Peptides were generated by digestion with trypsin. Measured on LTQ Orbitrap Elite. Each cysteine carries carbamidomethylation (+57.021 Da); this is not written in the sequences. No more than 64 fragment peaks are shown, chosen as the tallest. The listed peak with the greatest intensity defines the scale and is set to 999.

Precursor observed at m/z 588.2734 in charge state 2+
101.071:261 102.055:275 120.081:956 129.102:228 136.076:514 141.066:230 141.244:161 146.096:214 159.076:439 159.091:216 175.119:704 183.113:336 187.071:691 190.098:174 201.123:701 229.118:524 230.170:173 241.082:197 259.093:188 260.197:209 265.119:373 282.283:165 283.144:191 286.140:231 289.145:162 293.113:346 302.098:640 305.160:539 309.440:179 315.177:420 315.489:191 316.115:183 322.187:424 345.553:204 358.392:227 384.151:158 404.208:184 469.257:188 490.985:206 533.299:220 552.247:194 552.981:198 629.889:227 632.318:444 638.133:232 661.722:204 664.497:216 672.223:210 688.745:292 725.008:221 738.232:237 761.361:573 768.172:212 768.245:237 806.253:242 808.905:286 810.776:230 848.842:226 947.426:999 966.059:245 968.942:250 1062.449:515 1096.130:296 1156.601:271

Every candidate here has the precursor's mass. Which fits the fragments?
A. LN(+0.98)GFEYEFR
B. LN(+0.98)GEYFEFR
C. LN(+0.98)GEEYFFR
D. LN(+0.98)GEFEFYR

Selected: C, LN(+0.98)GEEYFFR. Series b and y, matched ions: 6 for A, 7 for B, 9 for C and 6 for D.

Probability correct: 99%
Peak assignments: 175.119 -> y1+ | 322.187 -> y2+ | 469.257 -> y3+ | 632.318 -> y4+ | 761.361 -> y5+ | 947.426 -> y7+ | 1062.449 -> y8+ | 229.118 -> b2+ | 286.140 -> b3+ | 305.160 -> y2-NH3+ | 201.123 -> a2+ | 302.098 -> int. N(+0.98)GE | 316.115 -> int. GEE | 102.055 -> immonium E | 120.081 -> immonium F | 136.076 -> immonium Y